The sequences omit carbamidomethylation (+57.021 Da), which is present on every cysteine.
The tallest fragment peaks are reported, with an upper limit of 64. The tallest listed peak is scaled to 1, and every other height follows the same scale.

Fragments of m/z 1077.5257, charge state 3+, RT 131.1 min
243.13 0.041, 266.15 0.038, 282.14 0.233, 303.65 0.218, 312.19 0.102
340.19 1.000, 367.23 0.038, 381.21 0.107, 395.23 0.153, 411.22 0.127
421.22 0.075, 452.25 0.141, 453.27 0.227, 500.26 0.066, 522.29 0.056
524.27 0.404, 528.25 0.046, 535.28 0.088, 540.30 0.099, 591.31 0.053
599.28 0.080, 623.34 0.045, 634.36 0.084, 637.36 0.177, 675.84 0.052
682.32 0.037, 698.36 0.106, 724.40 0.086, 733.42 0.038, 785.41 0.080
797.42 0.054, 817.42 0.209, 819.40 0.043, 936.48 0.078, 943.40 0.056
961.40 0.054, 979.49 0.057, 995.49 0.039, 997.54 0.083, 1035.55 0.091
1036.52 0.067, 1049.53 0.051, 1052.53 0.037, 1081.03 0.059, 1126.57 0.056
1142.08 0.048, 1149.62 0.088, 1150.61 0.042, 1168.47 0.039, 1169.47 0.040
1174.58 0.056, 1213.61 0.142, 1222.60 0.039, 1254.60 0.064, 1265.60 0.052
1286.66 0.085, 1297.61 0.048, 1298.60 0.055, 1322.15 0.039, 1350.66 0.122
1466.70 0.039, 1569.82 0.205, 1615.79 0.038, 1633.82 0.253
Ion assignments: 381.21 -> y(3) | 452.25 -> y(4) | 599.28 -> y(5) | 698.36 -> y(6) | 797.42 -> y(7) | 997.54 -> y(9) | 1126.57 -> y(10) | 1213.61 -> y(11) | 1350.66 -> y(12) | 675.84 -> y(12)++ | 1633.82 -> y(15) | 817.42 -> y(15)++ | 995.49 -> y(18)++ | 1052.53 -> y(20)++ | 1081.03 -> y(21)++ | 1297.61 -> y(24)++ | 282.14 -> b(3) | 395.23 -> b(4) | 524.27 -> b(5) | 637.36 -> b(6) | 724.40 -> b(7) | 535.28 -> y(5)-CH4SO | 634.36 -> y(6)-CH4SO | 733.42 -> y(7)-CH4SO | 1286.66 -> y(12)-CH4SO | 1569.82 -> y(15)-CH4SO | 1615.79 -> y(15)-H2O | 785.41 -> y(15)-CH4SO++ | 1265.60 -> y(24)-CH4SO++ | 1466.70 -> y(27)-NH3++ | 367.23 -> a(4) | 243.13 -> int. LE | 340.19 -> int. PLE | 411.22 -> int. APLE | 421.22 -> int. PSVH | 453.27 -> int. PLEL | 540.30 -> int. PLELS
Proposed peptide: (ac)-AAPLELSCWGGGWGLPSVHSESLVVM(ox)AYAK
Assignment confidence: 99%
Alternatives: -
Elemental formula: C146H220N36O43S2
Calculated mass: 3229.5576 Da
Precursor error: -0.7 ppm
Matched intensity: 75%
Bonds covered: 18 of 29
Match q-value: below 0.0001
From protein: Metaxin-3 (MTX3, Q5HYI7)
Residues: 2-31
Species: Homo sapiens
Observed mass: 3229.555 Da
Stretches of unproven order: A1-P3, C8-W9, W13-L15, P16-V18, S22-L23, Y28-K30

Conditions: The study covers Caenorhabditis elegans and Homo sapiens. Digestion enzyme: trypsin. The instrument in this experiment was Q Exactive HF; ions were fragmented by HCD.